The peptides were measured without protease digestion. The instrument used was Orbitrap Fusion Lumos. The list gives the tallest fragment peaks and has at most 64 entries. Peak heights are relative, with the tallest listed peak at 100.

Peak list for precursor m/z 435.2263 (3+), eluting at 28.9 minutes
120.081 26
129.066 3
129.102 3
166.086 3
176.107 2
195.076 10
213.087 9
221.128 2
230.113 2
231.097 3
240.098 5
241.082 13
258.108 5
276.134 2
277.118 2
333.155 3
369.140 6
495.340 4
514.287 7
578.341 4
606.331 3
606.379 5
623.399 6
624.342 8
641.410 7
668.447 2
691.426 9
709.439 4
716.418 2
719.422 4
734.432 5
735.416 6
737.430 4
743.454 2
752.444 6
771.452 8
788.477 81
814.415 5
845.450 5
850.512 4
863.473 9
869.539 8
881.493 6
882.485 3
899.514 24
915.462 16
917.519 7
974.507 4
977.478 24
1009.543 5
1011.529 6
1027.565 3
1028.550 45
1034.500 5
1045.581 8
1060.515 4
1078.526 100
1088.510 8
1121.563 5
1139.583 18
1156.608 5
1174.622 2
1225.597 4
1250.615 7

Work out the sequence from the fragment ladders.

A neutral mass of 1302.657 Da follows from the precursor at m/z 435.2263 with charge 3+.

y ladder as read from the C-terminus, with water plus a proton (19.018) as the base:
y1 166.086: +147.068 = F
y(n) 578.341: +412.255 = a gap, not read here
y(n) 691.426: +113.085 = L/I
y(n) 788.477: +97.051 = P
y(n) 917.519: +129.042 = E
y(n) 1045.581: +128.062 = Q
y(n) 1174.622: +129.041 = E
From the last y ion up to MH+: 129.04 = E

Together the steps give EEQEPL[412.255]F, with each open stretch written as its mass. Any L could be I.

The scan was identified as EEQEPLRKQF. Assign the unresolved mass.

Gap 412.255 -> RKQ (412.255)
Total: 1302.657 Da calculated, 1302.657 Da from the precursor.

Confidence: 99%
Assigned peaks:
* 166.09 = y1
* 578.34 = y4
* 691.43 = y5
* 788.48 = y6
* 917.52 = y7
* 1045.58 = y8
* 1174.62 = y9
* 276.13 = y2-H2O
* 277.12 = y2-NH3
* 771.45 = y6-NH3
* 899.51 = y7-H2O
* 1027.57 = y8-H2O
* 1028.55 = y8-NH3
* 514.29 = y8-H2O++
* 1156.61 = y9-H2O
* 241.08 = b2-H2O
* 369.14 = b3-H2O
* 1121.56 = b9-NH3
* 231.10 = a2
* 230.11 = internal EQ-CO
* 240.10 = internal EQ-H2O
* 258.11 = internal EQ
* 495.34 = internal PLRK
* 623.40 = internal PLRKQ
* 120.08 = imm(F)